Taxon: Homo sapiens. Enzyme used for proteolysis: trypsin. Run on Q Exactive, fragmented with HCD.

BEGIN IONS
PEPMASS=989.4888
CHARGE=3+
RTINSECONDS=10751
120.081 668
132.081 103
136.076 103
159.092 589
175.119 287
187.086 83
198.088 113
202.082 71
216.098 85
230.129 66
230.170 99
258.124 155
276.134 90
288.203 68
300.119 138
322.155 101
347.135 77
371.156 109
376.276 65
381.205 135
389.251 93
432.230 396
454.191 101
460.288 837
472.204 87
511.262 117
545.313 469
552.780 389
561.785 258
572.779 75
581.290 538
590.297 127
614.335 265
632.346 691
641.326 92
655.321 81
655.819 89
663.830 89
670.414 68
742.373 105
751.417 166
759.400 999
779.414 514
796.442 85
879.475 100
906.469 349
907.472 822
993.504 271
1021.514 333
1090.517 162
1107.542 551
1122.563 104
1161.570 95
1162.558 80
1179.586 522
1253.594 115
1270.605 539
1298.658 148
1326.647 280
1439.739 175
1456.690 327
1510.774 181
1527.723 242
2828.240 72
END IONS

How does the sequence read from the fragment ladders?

The precursor m/z of 989.4888 at charge 3+ translates to a neutral mass of 2965.445 Da.

From the C-terminus, the y series, with water plus one proton (19.018) as its origin:
y1 175.119: +156.101 = R
y2 288.203: +113.084 = L/I
y3 389.251: +101.048 = T
y4 460.288: +71.037 = A
y 759.400: +299.112 = an open gap
y 906.469: +147.069 = F
y 993.504: +87.035 = S
y 1107.542: +114.038 = N
y 1270.605: +163.063 = Y
y 1456.690: +186.085 = W
y 1527.723: +71.033 = A
Last y -> MH+ (whole peptide): 1438.73 = an open gap

Stepping through the b ions from the N-terminus, beginning from a proton (1.007):
b2 432.230: +431.223 = possibly A + M, or D + S, after taking off the terminal +229.16
b3 545.313: +113.083 = L/I
b4 632.346: +87.033 = S
b5 779.414: +147.068 = F
b6 907.472: +128.058 = Q
b7 1021.514: +114.042 = N
b8 1122.563: +101.049 = T
b9 1179.586: +57.023 = G
b10 1326.647: +147.061 = F
b11 1439.739: +113.092 = L/I
b12 1510.774: +71.035 = A

These singly charged ions give only part of the sequence: <gap 431.223>LSFQNTGFLAWYNSF<gap 299.112>ATLR. L stands for leucine or isoleucine, which have the same mass.

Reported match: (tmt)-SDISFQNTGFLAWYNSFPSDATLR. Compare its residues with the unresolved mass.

Gap 431.223 -> (tmt)-SD (431.222)
Gap 299.112 -> PSD (299.112)
The peptide's calculated mass is 2965.445 Da.

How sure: 99%
Assigned peaks: 759.40 = y7, 460.29 = y4, 907.47 = b6, 632.35 = b4, 120.08 = Imm-F, 159.09 = Imm-W, 1107.54 = y10, 1270.61 = y11, 1179.59 = b9, 779.41 = b5, 545.31 = b3, 432.23 = b2, 906.47 = y8, 1021.51 = b7, 1456.69 = y12, 175.12 = y1, 1326.65 = b10, 993.50 = y9, 614.34 = b4-H2O, 1527.72 = y13, 1510.77 = b12, 1439.74 = b11, 751.42 = a5, 1090.52 = y10-NH3, 258.12 = internal-AW, 1298.66 = a10, 300.12 = internal-PSD, 198.09 = internal-NT-H2O, 371.16 = internal-PSDA, 742.37 = y7-NH3, 1122.56 = b8, 136.08 = Imm-Y, 879.48 = a6, 230.17 = tag ion, 1161.57 = b9-H2O, 389.25 = y3, 276.13 = internal-FQ, 472.20 = internal-PSDAT, 216.10 = internal-NT, 1162.56 = b9-NH3, 202.08 = internal-NS, 288.20 = y2, 230.13 = internal-AW-CO